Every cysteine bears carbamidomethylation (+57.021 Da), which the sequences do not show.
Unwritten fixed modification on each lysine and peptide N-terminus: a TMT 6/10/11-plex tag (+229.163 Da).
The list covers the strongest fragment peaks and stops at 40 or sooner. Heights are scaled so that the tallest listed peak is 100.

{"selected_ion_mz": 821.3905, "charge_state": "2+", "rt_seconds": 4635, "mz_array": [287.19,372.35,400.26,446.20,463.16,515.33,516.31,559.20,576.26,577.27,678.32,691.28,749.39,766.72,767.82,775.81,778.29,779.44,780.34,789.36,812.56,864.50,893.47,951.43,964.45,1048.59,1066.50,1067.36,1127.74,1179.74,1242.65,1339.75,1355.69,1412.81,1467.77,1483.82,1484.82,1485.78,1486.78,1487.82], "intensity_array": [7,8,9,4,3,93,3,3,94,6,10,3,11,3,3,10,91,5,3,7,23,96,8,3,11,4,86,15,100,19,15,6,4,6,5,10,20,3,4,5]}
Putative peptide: GIDYADSDICQR, probability 0.99
Theoretical neutral mass: 1640.7667 Da
Error: -0.2 ppm
Backbone bonds with an ion: 11 of 11
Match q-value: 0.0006
Protein: Alpha-galactosidase (PAPYR_53, A0ABQ8V192)
Location: 87-98
Taxon: Paratrimastix pyriformis
Cleavage: one end was not made by the enzyme
Interpreted peaks: 287.19 is b1; 372.35 is a2; 400.26 is b2; 446.20 is y3-NH3; 463.16 is y3; 515.33 is b3; 516.31 is b3 M+1; 559.20 is y4-NH3; 576.26 is y4; 577.27 is y4 M+1; 678.32 is b4; 691.28 is y5; 749.39 is b5; 778.29 is y6; 779.44 is y6 M+1; 812.56 is prec-H2O^2; 864.50 is b6; 893.47 is y7; 951.43 is b7; 964.45 is y8; 1048.59 is b8-H2O; 1066.50 is b8; 1067.36 is b8 M+1; 1127.74 is y9; 1179.74 is b9; 1242.65 is y10; 1339.75 is b10; 1355.69 is y11; 1467.77 is b11

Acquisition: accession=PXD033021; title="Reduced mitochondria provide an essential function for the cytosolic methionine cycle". Organism of origin: Paratrimastix pyriformis. Digested with trypsin. Tandem mass spectra were obtained on Orbitrap Fusion by means of CID fragmentation. MS2 resolution: low (0.5 m/z tolerance).